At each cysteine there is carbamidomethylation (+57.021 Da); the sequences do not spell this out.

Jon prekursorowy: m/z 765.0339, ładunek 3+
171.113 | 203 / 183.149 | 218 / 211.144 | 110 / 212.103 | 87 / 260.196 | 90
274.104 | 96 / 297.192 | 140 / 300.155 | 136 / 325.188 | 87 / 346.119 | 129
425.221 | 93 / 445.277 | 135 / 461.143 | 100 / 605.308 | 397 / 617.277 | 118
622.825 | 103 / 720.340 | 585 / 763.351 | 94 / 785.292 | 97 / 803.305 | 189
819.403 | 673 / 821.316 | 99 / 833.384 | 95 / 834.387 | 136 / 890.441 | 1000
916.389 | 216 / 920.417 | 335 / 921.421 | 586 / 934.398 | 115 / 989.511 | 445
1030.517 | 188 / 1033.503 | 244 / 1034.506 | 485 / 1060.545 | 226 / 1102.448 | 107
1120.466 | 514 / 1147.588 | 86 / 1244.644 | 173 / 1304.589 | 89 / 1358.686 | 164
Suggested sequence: SGETEDTTIADLAVAVDCGQIK, very high, 99%
Molecular formula: C94H157N25O39S; Matched intensity: 60%; Bonds covered: 12 of 21; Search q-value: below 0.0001; Organism: Frankia alni; Measured neutral mass: 2292.080 Da; Residues whose order the peaks leave open: S1-E3, T4-T8, A10-D11, G19-Q20, I21-K22
Labelled peaks: 890.441 (y8); 819.403 (y7); 720.340 (y6); 1120.466 (b11); 989.511 (y9); 605.308 (y5); 1060.545 (y10); 916.389 (b9-H2O); 171.113 (int AV); 803.305 (b8-H2O); 300.155 (int IAD); 445.277 (y4); 346.119 (int CGQ); 934.398 (b9); 1102.448 (b11-H2O); 461.143 (int DCGQ); 821.316 (b8); 274.104 (b3); 260.196 (y2); 1304.589 (b13)

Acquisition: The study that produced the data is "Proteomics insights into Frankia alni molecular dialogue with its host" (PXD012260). Species of origin: Frankia alni ACN14a. The sample: strain: ACN14a. Proteins were cut into peptides with trypsin. MS instrument: Q Exactive.